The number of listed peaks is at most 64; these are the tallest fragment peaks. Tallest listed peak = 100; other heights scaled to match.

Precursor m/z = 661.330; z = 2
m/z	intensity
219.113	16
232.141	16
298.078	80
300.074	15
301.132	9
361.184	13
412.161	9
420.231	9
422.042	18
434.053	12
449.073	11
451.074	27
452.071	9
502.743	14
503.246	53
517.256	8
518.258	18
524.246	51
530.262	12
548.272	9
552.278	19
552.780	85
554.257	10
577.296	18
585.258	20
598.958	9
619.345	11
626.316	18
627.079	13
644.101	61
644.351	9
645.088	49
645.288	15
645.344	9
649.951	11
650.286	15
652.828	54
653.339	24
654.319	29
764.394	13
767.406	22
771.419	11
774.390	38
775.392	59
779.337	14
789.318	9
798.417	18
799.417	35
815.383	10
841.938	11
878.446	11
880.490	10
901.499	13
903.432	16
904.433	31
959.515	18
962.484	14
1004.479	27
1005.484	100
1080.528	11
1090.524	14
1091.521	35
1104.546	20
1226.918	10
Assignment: AFVTEIHYEGR (0.99)
PTMs: none
Elemental formula: C60H88N16O18
Calculated mass: 1320.6463 Da
Cleavages seen: 7 of 10
Protein: Oxygen-dependent choline dehydrogenase (betA, P60336)
Identified fragments:
232.141  y2+ +GR
361.184  y3+ +E
524.246  y4+ +Y
774.390  y6+ +IH
903.432  y7+ +E
1004.479  y8+ +T
502.743  y8++
552.278  y9++ +V
219.113  b2+ +AF
548.272  b5+ +VTE
798.417  b7+ +IH
1090.524  b9+ +YE
530.262  b5-H2O+

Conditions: Species sampled: Staphylococcus aureus. Conditions of this sample: strain: USA300 JE2; material: cells; medium: tryptic soy agar with 100 mM MgCl2; time: 24 h growth; extract: streptavidin enrichment of probe-labelled proteins. Protease for the digest: trypsin. Setup: LTQ Orbitrap, CID.